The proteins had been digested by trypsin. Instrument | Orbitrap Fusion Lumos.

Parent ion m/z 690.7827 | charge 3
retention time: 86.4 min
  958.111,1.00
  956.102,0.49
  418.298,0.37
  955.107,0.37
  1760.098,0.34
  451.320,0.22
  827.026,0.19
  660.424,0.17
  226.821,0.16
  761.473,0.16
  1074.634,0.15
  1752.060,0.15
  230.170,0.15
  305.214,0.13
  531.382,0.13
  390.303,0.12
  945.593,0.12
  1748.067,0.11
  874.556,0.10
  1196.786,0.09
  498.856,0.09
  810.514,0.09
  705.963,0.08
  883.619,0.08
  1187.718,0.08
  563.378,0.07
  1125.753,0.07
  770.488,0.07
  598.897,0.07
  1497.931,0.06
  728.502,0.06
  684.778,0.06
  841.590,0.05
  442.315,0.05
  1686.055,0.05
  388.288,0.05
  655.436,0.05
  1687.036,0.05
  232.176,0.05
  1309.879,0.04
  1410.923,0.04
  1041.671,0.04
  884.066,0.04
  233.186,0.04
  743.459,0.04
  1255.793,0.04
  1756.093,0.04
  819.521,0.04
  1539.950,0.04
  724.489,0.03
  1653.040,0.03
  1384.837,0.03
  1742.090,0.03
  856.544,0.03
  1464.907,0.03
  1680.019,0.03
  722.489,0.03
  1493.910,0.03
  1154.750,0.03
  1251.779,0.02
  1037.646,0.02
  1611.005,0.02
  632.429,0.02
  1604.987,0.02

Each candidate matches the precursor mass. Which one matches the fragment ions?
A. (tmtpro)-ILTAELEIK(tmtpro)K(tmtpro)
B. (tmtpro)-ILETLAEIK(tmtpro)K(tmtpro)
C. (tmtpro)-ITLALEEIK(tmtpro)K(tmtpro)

B = (tmtpro)-ILETLAEIK(tmtpro)K(tmtpro). Matching the b and y ions to the spectrum gives 17 for A, 25 for B and 14 for C.

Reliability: 0.99
Annotated peaks: y1+ at 451.320, y2+ at 883.619, y2++ at 442.315, y3++ at 498.856, y4+ at 1125.753, y4++ at 563.378, y5+ at 1196.786, y5++ at 598.897, y6+ at 1309.879, y6++ at 655.436, y7+ at 1410.923, y7++ at 705.963, y8+ at 1539.950, y8++ at 770.488, y9+ at 1653.040, y9++ at 827.026, b1+ at 418.298, b2+ at 531.382, b3+ at 660.424, b4+ at 761.473, b5+ at 874.556, b6+ at 945.593, b7+ at 1074.634, b8+ at 1187.718, b9++ at 810.514, b4-H2O+ at 743.459, b5-H2O+ at 856.544, a1+ at 390.303, a3+ at 632.429, prec-H2O+++ at 684.778, whole tag at 305.214